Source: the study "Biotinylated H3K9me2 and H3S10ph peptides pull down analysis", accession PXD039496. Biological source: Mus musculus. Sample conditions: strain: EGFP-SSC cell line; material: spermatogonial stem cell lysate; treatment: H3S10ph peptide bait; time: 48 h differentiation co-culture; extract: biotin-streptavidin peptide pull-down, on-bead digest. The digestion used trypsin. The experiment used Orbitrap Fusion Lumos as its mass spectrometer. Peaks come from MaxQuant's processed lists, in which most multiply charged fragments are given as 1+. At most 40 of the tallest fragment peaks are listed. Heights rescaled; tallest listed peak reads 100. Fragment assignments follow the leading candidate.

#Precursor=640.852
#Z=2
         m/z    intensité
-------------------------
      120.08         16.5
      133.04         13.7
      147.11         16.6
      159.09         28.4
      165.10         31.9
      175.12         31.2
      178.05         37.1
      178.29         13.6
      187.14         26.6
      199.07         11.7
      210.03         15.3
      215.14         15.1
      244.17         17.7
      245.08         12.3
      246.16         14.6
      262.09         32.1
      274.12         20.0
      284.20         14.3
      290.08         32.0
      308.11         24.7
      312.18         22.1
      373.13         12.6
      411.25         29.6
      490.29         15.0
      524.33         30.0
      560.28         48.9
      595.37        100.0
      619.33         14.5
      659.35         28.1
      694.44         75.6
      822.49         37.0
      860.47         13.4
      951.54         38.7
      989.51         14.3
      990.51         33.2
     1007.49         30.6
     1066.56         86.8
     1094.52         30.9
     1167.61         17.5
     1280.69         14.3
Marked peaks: 175.12 y_1 +R | 312.18 y_2 +H | 411.25 y_3 +V | 524.33 y_4 +L | 595.37 y_5 +A | 694.44 y_6 +V | 822.49 y_7 +Q | 951.54 y_8 +E | 1066.56 y_9 +D | 1167.61 y_10 +T | 215.14 b_2 +LT | 187.14 a_2 | 1280.69 p | 245.08 DE internal | 284.20 VAL internal | 373.13 DEQ internal
Candidates:
1. LTDEQVALVHR (confident)
Mods: none; Calculated monoisotopic mass: 1279.6884 Da; Intensity explained: 50%; Backbone bonds with an ion: 10 of 10; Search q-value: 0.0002; Protein match: Ribosome biogenesis protein BOP1 (Bop1, P97452); Location: 182-192; Organism: Mus musculus; Neutral mass: 1279.689 Da; Order not fixed by the main ion series: none